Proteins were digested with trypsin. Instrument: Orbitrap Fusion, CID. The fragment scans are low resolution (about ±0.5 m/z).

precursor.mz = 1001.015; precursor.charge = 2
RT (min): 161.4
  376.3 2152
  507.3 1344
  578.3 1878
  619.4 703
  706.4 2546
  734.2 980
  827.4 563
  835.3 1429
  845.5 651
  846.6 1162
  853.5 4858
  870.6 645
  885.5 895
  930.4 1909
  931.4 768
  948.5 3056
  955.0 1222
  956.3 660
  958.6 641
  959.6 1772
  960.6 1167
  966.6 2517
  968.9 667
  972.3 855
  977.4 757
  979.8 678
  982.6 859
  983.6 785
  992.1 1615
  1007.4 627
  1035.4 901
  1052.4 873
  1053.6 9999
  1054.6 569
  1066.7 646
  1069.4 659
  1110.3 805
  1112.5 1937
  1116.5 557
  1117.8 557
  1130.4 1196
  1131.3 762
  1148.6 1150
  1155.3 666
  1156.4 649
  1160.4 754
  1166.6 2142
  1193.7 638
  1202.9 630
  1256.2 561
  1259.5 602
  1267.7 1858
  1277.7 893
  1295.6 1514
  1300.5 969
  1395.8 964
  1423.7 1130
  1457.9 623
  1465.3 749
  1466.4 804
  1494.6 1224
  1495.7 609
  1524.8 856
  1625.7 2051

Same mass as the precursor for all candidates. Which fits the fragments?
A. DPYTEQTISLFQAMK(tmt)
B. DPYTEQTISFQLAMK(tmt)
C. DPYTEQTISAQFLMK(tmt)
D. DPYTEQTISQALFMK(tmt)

Choice A (DPYTEQTISLFQAMK(tmt)). b and y ions that find a matching peak: 20 for A, 16 for B, 14 for C and 14 for D.

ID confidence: 0.99
Identified fragments:
376.3,y1
507.3,y2
578.3,y3
706.4,y4
853.5,y5
966.6,y6
1053.6,y7
1166.6,y8
1267.7,y9
1395.8,y10
1524.8,y11
734.2,b6
835.3,b7
1035.4,b9
1148.6,b10
1295.6,b11
1423.7,b12
1494.6,b13
1625.7,b14
930.4,b8-H2O
1007.4,a9
948.5,b8 or y6-H2O
992.1,p-H2O^2
1054.6,y7 isotope
1495.7,b13 isotope